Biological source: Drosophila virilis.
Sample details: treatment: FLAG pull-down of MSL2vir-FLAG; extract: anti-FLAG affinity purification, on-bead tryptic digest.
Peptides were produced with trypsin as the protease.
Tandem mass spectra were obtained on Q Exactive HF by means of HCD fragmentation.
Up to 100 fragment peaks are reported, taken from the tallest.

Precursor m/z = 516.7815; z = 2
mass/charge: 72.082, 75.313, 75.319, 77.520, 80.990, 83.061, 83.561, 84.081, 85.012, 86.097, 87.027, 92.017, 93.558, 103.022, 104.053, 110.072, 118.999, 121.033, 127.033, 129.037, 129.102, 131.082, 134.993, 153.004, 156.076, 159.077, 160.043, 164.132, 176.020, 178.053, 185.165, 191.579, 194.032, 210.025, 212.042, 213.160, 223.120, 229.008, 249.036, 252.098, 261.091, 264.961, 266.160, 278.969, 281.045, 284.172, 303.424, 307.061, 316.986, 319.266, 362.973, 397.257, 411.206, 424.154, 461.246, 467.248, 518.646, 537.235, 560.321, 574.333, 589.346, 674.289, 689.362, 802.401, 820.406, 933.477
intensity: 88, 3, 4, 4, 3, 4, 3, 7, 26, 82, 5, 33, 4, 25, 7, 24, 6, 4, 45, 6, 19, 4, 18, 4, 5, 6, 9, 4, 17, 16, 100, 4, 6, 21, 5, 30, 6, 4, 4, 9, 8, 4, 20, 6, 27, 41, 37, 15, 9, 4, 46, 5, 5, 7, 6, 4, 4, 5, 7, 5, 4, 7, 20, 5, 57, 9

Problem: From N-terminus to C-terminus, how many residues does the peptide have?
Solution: The peptide is 8 residues long.

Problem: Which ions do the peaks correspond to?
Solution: y2 (284.17); y3 (397.26); y4 (560.32); y5 (689.36); y6 (820.41); y7 2+ (467.25); b2 (213.16); y1-H2O (129.10); y2-H2O (266.16); y6-H2O (802.40); a2 (185.17); internal-ME (261.09); internal-MEY (424.15); internal-LMEY (537.24); V immonium (72.08); K-NH3 immonium (84.08); L/I immonium (86.10); M immonium (104.05); H immonium (110.07)

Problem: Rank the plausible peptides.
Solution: VLMEYIHK
How sure: almost certain, 99%

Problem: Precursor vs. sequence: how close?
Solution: Expected m/z 516.7810; deviation +1.0 ppm.

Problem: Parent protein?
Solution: Ribosomal protein L19 (Dvir\GJ22263, B4LL16), residues 137 to 144.

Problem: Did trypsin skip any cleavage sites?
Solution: Zero missed sites.